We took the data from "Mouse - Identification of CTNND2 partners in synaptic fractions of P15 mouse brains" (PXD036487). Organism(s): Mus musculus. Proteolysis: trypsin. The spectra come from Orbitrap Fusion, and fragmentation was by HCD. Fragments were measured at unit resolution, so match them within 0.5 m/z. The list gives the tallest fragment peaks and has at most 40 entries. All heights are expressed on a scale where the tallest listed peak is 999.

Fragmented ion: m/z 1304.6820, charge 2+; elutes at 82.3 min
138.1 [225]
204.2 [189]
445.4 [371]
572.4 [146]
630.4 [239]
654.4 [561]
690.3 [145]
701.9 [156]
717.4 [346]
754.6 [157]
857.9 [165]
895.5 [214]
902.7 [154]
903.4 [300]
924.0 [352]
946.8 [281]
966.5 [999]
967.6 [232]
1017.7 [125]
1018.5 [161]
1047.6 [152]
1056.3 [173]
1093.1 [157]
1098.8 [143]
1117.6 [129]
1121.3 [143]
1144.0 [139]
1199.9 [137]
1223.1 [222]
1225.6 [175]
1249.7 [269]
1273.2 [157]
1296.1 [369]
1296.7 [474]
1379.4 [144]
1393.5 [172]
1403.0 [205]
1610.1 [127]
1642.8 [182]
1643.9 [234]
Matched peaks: 966.5 -> b10, 654.4 -> b6, 445.4 -> y4, 1296.1 -> parent-H2O 2+, 717.4 -> y7, 903.4 -> y8, 1249.7 -> b13, 630.4 -> y6, 967.6 -> b10 M+1, 895.5 -> b9, 1642.8 -> y16, 1018.5 -> b21 2+
Rank 1: (ac)-AVARVDGALAPGEGSVVNWSGQGLQK
Estimated confidence: good
Modifications: acetylation on the N-terminus | Monoisotopic mass: 2607.3405 Da | Share of listed intensity explained: 45% | Source protein: Centrosomal protein of 97 kDa (Cep97, Q9CZ62) | Residues: 2-27